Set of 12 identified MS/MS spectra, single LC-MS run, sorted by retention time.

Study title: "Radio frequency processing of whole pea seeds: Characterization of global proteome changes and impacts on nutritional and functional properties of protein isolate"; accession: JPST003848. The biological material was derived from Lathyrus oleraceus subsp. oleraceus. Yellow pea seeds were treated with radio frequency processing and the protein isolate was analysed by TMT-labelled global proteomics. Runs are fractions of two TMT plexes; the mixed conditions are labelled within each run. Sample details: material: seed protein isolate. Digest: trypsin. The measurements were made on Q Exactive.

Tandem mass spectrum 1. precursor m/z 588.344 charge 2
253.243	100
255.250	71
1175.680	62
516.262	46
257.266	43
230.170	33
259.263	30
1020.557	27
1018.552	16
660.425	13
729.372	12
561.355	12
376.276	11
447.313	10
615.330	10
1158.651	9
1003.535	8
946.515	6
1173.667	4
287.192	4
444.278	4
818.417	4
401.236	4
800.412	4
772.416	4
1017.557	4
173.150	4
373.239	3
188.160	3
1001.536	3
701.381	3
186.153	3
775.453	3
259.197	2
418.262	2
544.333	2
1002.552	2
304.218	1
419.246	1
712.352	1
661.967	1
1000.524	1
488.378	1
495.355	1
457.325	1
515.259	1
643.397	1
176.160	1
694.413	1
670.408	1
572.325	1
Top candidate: (tmt)-GNDVNAK(tmt)
Estimated confidence: confident, 99%
Theoretical neutral mass: 1174.6712 Da
Species: Pisum sativum
Order taken from the database: none
Marked peaks: 230.170 tag ion; 259.197 a1; 287.192 b1; 373.239 a2; 376.276 y1; 401.236 b2; 447.313 y2; 516.262 b3; 544.333 y3-NH3; 561.355 y3; 615.330 b4; 643.397 y4-NH3; 660.425 y4; 701.381 a5; 712.352 b5-NH3; 729.372 b5; 772.416 a6; 775.453 y5; 800.412 b6; 1175.680 precursor

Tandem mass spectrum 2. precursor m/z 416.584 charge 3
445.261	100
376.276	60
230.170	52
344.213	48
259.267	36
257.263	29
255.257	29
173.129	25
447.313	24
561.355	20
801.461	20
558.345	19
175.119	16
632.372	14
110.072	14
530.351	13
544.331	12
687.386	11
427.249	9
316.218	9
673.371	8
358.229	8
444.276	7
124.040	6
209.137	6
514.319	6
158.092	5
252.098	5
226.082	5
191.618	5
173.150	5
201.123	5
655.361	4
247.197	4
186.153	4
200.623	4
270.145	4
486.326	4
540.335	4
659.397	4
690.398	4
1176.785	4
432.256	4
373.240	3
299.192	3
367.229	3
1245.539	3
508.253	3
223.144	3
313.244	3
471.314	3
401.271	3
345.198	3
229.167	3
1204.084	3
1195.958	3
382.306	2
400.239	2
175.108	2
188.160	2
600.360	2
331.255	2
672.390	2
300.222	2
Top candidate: (tmt)-NTLENAK(tmt)
Estimated confidence: confident, 99%
Theoretical neutral mass: 1246.7287 Da
Species: Pisum sativum
Order taken from the database: none
Marked peaks: 230.170 tag ion; 316.218 a1; 344.213 b1; 376.276 y1; 427.249 b2-H2O; 445.261 b2; 447.313 y2; 530.351 a3; 540.335 b3-H2O; 544.331 y3-NH3; 558.345 b3; 561.355 y3; 659.397 a4; 672.390 y4-H2O; 673.371 y4-NH3; 687.386 b4; 690.398 y4

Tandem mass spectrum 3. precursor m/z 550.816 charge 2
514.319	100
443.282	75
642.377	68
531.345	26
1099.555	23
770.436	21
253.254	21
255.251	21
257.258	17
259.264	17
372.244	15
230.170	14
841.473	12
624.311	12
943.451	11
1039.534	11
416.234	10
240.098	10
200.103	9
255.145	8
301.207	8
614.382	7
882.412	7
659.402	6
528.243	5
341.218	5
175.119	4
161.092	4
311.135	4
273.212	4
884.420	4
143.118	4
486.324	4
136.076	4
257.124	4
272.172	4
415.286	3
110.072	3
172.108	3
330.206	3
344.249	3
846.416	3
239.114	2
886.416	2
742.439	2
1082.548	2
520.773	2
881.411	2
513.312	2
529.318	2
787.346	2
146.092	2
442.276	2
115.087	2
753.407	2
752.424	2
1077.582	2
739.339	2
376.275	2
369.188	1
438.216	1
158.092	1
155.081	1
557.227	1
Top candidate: (tmt)-AAAAQQAVAA
Estimated confidence: confident, 99%
Theoretical neutral mass: 1099.6189 Da
Species: Pisum sativum
Order taken from the database: none
Marked peaks: 161.092 y2; 172.108 int AQ-CO; 200.103 int AQ; 230.170 tag ion; 257.124 int QQ; 273.212 a1; 301.207 b1; 344.249 a2; 372.244 b2; 415.286 a3; 443.282 b3; 486.324 a4; 514.319 b4; 614.382 a5; 642.377 b5; 742.439 a6; 752.424 b6-H2O; 753.407 b6-NH3; 770.436 b6; 841.473 b7

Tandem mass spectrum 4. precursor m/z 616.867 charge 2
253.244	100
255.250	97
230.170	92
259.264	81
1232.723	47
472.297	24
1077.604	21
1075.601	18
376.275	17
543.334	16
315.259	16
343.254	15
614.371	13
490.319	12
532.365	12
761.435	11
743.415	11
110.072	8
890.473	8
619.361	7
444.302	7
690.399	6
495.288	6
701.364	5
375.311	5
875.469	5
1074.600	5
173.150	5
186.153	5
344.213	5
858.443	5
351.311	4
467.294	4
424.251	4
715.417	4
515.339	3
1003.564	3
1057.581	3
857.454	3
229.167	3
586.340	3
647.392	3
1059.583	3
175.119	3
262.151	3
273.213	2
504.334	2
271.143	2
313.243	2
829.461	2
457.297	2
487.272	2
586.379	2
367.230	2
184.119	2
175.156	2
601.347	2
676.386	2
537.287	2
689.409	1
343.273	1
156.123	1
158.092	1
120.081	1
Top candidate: (tmt)-LEAAENK(tmt)
Estimated confidence: confident, 99%
Theoretical neutral mass: 1231.7178 Da
Species: Pisum sativum
Order taken from the database: none
Marked peaks: 230.170 tag ion; 315.259 a1; 343.254 b1; 376.275 y1; 444.302 a2; 472.297 b2; 490.319 y2; 515.339 a3; 543.334 b3; 586.379 a4; 601.347 y3-H2O; 614.371 b4; 619.361 y3; 690.399 y4; 715.417 a5; 743.415 b5; 761.435 y5; 829.461 a6; 857.454 b6; 890.473 y6; 1232.723 precursor

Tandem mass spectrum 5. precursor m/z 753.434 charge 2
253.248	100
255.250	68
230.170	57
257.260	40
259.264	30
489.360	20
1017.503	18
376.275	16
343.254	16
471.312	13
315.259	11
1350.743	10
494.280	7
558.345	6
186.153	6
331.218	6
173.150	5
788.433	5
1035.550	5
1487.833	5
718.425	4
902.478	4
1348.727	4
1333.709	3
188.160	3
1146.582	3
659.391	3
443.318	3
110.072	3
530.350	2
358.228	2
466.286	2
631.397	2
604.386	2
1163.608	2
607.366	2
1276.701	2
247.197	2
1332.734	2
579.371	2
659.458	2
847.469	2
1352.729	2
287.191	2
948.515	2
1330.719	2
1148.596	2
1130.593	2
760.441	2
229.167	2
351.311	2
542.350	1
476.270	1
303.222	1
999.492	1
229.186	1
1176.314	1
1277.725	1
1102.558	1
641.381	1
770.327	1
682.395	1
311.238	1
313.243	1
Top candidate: (tmt)-LQSTENDLK(tmt)
Estimated confidence: confident, 99%
Theoretical neutral mass: 1504.8503 Da
Species: Pisum sativum
Order taken from the database: none
Marked peaks: 230.170 tag ion; 315.259 a1; 343.254 b1; 376.275 y1; 443.318 a2; 471.312 b2; 489.360 y2; 530.350 a3; 558.345 b3; 604.386 y3; 631.397 a4; 641.381 b4-H2O; 659.391 b4; 718.425 y4; 760.441 a5; 788.433 b5; 847.469 y5; 902.478 b6; 948.515 y6; 999.492 b7-H2O; 1017.503 b7; 1035.550 y7; 1130.593 b8; 1146.582 y8-NH3; 1163.608 y8

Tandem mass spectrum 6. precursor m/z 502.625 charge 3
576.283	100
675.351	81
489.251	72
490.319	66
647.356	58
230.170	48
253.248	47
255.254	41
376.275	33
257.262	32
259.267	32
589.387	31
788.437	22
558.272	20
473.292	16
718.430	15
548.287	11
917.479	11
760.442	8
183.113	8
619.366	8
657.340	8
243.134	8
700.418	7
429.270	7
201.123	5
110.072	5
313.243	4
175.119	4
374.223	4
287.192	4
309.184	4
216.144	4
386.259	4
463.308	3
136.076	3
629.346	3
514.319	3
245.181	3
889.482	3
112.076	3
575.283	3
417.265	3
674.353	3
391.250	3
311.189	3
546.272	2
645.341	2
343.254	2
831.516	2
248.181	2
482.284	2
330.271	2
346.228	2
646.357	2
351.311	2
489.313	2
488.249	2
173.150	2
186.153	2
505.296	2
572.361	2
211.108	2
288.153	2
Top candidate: (tmt)-GSDSVLEVNK(tmt)
Estimated confidence: confident, 99%
Theoretical neutral mass: 1504.8503 Da
Species: Pisum sativum
Order taken from the database: none
Marked peaks: 230.170 tag ion; 243.134 int LE; 287.192 b1; 346.228 a2; 374.223 b2; 376.275 y1; 473.292 y2-NH3; 489.251 b3; 490.319 y2; 548.287 a4; 558.272 b4-H2O; 572.361 y3-NH3; 576.283 b4; 589.387 y3; 647.356 a5; 657.340 b5-H2O; 675.351 b5; 700.418 y4-H2O; 718.430 y4; 760.442 a6; 788.437 b6; 831.516 y5; 889.482 a7; 917.479 b7

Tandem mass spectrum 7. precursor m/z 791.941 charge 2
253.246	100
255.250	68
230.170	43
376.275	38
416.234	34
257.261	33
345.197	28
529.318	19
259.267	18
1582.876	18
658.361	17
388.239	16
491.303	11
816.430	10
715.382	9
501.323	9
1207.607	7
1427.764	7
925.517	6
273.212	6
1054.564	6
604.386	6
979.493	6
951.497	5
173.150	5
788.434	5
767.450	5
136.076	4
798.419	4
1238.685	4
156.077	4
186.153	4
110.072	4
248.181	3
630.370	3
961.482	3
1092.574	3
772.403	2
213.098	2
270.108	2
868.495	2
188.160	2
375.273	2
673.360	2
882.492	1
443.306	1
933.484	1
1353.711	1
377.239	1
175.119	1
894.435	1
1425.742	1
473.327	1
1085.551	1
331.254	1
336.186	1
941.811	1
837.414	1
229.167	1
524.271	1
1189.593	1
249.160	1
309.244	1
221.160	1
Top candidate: (tmt)-DAIEGTYIDK(tmt)
Estimated confidence: confident, 99%
Theoretical neutral mass: 1581.8656 Da
Order taken from the database: none
Marked peaks: 136.076 imm. Y; 230.170 tag ion; 345.197 b1; 376.275 y1; 388.239 a2; 416.234 b2; 491.303 y2; 501.323 a3; 529.318 b3; 604.386 y3; 630.370 a4; 658.361 b4; 715.382 b5; 767.450 y4; 788.434 a6; 798.419 b6-H2O; 816.430 b6; 868.495 y5; 925.517 y6; 951.497 a7; 961.482 b7-H2O; 979.493 b7; 1054.564 y7; 1092.574 b8; 1189.593 b9-H2O; 1207.607 b9; 1238.685 y9; 1582.876 precursor

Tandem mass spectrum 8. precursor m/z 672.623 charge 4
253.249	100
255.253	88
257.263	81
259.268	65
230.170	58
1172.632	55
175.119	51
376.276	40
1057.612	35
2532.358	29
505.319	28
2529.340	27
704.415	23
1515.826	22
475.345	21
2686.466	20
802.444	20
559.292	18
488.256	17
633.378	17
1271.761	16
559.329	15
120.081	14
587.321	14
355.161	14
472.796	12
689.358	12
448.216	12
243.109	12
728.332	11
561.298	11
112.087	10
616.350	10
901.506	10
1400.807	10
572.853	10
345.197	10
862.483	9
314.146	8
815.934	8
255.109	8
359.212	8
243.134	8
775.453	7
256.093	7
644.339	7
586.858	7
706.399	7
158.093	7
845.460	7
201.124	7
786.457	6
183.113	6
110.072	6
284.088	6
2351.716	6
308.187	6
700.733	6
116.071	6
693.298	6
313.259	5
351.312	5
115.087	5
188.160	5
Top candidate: (tmt)-EEVK(tmt)VEVEDDRVLQISGER
Estimated confidence: confident, 99%
Theoretical neutral mass: 2686.4543 Da
Order taken from the database: V5-V7, S16-E18
Marked peaks: 112.087 imm. R-NH3; 158.093 y1-NH3; 175.119 y1; 230.170 tag ion; 359.212 b1; 448.216 y4; 472.796 b4^2; 488.256 b2; 559.329 a3; 561.298 y5; 587.321 b3; 644.339 y11^2; 689.358 y6; 802.444 y7; 815.934 b10^2; 901.506 y8; 1057.612 y9; 1172.632 y10; 1271.761 b7; 1400.807 b8; 1515.826 b9

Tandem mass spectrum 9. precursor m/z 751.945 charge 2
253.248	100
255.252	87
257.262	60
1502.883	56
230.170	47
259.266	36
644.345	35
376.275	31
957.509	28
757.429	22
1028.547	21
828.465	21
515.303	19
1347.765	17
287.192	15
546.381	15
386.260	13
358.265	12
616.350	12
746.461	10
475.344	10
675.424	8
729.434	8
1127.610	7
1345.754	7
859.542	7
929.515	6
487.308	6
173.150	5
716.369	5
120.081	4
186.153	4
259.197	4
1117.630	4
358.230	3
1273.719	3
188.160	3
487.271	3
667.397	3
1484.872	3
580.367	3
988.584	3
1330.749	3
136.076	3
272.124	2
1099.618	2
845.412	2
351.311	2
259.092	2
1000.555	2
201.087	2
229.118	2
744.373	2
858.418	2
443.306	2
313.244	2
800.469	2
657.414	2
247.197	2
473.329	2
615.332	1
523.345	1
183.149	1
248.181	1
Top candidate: (tmt)-GVEELAEAVK(tmt)
Estimated confidence: confident, 99%
Theoretical neutral mass: 1501.8758 Da
Order taken from the database: none
Marked peaks: 230.170 tag ion; 259.197 a1; 272.124 int AEA; 287.192 b1; 358.265 a2; 376.275 y1; 386.260 b2; 475.344 y2; 487.308 a3; 515.303 b3; 546.381 y3; 616.350 a4; 644.345 b4; 657.414 y4-H2O; 675.424 y4; 729.434 y5-NH3; 746.461 y5; 757.429 b5; 800.469 a6; 828.465 b6; 859.542 y6; 929.515 a7; 957.509 b7; 988.584 y7; 1000.555 a8; 1028.547 b8; 1099.618 y8-H2O; 1117.630 y8; 1127.610 b9; 1502.883 precursor

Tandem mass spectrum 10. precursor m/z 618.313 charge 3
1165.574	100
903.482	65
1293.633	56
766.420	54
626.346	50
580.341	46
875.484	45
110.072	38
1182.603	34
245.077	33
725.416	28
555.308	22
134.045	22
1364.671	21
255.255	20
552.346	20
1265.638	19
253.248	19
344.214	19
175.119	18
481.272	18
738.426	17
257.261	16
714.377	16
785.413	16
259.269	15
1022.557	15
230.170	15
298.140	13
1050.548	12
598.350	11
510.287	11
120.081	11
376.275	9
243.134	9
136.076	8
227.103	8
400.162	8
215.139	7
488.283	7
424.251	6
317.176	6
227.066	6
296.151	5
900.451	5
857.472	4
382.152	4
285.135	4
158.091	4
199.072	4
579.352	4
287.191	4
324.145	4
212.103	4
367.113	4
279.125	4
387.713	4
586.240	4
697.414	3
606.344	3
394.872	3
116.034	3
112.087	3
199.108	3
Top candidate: (tmt)-GHGVWHFDQALLED
Estimated confidence: confident, 99%
Theoretical neutral mass: 1851.9107 Da
Species: Pisum sativum
Order taken from the database: L11-E13
Marked peaks: 110.072 imm. H; 116.034 y1-H2O; 120.081 imm. F; 134.045 y1; 215.139 int LE-CO; 230.170 tag ion; 243.134 int LE; 245.077 y2-H2O; 285.135 int HF; 287.191 b1; 296.151 int WH-CO; 324.145 int WH; 400.162 int HFD; 424.251 b2; 481.272 b3; 552.346 a4; 580.341 b4; 586.240 int WHFD; 738.426 a5; 766.420 b5; 875.484 a6; 903.482 b6; 1022.557 a7; 1050.548 b7; 1165.574 b8; 1265.638 a9; 1293.633 b9; 1364.671 b10

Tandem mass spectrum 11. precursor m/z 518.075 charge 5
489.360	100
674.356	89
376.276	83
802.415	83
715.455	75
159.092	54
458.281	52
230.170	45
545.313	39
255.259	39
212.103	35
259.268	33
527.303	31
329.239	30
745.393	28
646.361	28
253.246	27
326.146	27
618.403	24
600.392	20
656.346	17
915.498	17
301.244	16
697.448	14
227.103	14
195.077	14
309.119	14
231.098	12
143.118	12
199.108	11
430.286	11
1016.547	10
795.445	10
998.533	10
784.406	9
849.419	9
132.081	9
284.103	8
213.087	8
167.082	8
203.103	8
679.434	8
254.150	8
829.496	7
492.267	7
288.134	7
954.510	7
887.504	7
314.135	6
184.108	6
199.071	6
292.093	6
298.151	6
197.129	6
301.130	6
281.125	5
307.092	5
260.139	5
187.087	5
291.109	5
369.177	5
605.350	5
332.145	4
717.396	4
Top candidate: (tmt)-VESEAGLTETWNPNNPELK(tmt)
Estimated confidence: confident, 99%
Theoretical neutral mass: 2585.3379 Da
Order taken from the database: E9-N14
Marked peaks: 159.092 imm. W; 184.108 int NP-CO; 199.108 int PE-CO; 203.103 int TE-CO; 212.103 int NP; 213.087 int TE-H2O; 227.103 int PE; 230.170 tag ion; 231.098 int TE; 260.139 int TW-CO; 288.134 int TW; 301.130 int WN; 301.244 a1; 314.135 int TET-H2O; 326.146 int NPN; 329.239 b1; 332.145 int TET; 376.276 y1; 430.286 a2; 458.281 b2; 489.360 y2; 527.303 b3-H2O; 545.313 b3; 600.392 y3-H2O; 618.403 y3; 646.361 a4; 656.346 b4-H2O; 674.356 b4; 697.448 y4-H2O; 715.455 y4; 717.396 a5; 745.393 b5; 784.406 b6-H2O; 802.415 b6; 829.496 y5; 887.504 a7; 915.498 b7; 998.533 b8-H2O; 1016.547 b8

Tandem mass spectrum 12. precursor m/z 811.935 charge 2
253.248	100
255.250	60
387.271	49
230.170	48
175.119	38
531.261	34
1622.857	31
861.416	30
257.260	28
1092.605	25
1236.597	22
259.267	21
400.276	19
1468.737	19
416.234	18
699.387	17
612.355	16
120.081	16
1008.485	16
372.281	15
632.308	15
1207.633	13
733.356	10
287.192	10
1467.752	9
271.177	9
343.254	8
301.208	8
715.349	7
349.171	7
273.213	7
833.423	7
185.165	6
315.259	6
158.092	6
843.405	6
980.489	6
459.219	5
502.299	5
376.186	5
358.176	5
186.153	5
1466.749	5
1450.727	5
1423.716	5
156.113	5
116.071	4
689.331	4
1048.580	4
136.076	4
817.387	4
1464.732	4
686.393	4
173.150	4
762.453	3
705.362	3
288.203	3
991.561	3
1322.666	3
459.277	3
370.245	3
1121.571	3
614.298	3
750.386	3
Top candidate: (tmt)-ADDTTQFLDVIR
Estimated confidence: confident, 99%
Theoretical neutral mass: 1621.8514 Da
Order taken from the database: none
Marked peaks: 120.081 imm. F; 158.092 y1-NH3; 175.119 y1; 230.170 tag ion; 271.177 y2-NH3; 273.213 a1; 288.203 y2; 301.208 b1; 370.245 y3-NH3; 376.186 int FLD; 387.271 y3; 416.234 b2; 502.299 y4; 531.261 b3; 614.298 b4-H2O; 632.308 b4; 705.362 a5; 715.349 b5-H2O; 733.356 b5; 762.453 y6; 833.423 a6; 843.405 b6-H2O; 861.416 b6; 980.489 a7; 991.561 y8; 1008.485 b7; 1092.605 y9; 1121.571 b8; 1207.633 y10; 1236.597 b9; 1322.666 y11; 1622.857 precursor